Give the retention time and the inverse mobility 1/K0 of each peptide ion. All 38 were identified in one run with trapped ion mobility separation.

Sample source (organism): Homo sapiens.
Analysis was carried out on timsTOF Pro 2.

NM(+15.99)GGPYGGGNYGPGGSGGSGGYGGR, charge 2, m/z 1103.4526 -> 1/K0 1.173, RT 41.1 min
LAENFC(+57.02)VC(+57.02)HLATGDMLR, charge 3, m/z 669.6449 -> 1/K0 0.892, RT 71.9 min
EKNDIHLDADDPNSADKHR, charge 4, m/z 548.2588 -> 1/K0 0.881, RT 27.1 min
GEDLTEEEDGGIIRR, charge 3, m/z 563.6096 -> 1/K0 0.877, RT 49.7 min
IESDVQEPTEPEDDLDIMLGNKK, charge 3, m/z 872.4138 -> 1/K0 1.055, RT 74.8 min
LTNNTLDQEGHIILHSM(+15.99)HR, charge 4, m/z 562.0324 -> 1/K0 0.860, RT 48.0 min
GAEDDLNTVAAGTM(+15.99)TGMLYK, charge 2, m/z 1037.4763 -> 1/K0 1.193, RT 70.0 min
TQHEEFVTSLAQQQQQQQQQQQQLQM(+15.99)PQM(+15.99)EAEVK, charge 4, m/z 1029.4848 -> 1/K0 0.977, RT 58.4 min
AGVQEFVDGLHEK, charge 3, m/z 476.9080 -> 1/K0 0.801, RT 58.0 min
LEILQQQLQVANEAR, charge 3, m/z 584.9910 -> 1/K0 0.899, RT 70.7 min
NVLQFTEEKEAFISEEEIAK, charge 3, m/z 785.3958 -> 1/K0 1.048, RT 77.6 min
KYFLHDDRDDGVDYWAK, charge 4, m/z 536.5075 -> 1/K0 0.902, RT 55.3 min
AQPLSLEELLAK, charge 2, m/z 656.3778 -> 1/K0 0.965, RT 82.7 min
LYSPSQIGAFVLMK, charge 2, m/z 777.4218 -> 1/K0 1.043, RT 88.3 min
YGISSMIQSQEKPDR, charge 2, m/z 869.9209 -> 1/K0 1.143, RT 53.3 min
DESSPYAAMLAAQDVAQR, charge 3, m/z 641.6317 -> 1/K0 0.970, RT 75.9 min
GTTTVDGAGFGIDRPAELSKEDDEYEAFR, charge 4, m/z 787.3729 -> 1/K0 1.025, RT 70.1 min
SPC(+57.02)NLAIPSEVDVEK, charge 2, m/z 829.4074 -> 1/K0 1.078, RT 64.5 min
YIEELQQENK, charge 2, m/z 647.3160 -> 1/K0 0.995, RT 44.8 min
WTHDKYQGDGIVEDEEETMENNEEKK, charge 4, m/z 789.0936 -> 1/K0 1.018, RT 53.7 min
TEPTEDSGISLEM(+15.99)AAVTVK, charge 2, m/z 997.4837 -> 1/K0 1.180, RT 66.9 min
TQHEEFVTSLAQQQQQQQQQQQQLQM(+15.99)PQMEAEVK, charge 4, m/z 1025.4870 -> 1/K0 0.969, RT 63.1 min
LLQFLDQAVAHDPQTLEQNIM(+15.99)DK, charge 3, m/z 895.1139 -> 1/K0 1.022, RT 83.8 min
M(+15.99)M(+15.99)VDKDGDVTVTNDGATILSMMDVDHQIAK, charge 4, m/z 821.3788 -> 1/K0 1.089, RT 81.7 min
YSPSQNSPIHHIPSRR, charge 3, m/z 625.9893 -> 1/K0 0.889, RT 29.5 min
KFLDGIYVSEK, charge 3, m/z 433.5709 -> 1/K0 0.776, RT 57.6 min
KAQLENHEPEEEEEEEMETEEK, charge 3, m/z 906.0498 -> 1/K0 0.985, RT 41.5 min
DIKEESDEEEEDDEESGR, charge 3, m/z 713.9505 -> 1/K0 0.890, RT 32.2 min
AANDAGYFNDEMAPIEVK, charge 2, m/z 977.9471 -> 1/K0 1.186, RT 73.2 min
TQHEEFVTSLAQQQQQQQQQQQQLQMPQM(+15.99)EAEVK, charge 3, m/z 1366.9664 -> 1/K0 1.195, RT 63.7 min
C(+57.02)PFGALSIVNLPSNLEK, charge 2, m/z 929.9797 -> 1/K0 1.149, RT 91.2 min
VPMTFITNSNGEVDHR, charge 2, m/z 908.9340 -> 1/K0 1.176, RT 56.7 min
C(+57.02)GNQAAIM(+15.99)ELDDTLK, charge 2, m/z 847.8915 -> 1/K0 1.097, RT 64.8 min
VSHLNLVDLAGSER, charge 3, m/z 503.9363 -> 1/K0 0.837, RT 60.1 min
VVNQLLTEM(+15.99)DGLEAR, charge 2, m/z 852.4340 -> 1/K0 1.089, RT 62.5 min
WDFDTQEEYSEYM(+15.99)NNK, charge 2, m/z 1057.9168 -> 1/K0 1.169, RT 64.9 min
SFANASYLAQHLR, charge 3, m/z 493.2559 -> 1/K0 0.831, RT 59.1 min
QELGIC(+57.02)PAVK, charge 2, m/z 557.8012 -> 1/K0 0.915, RT 50.6 min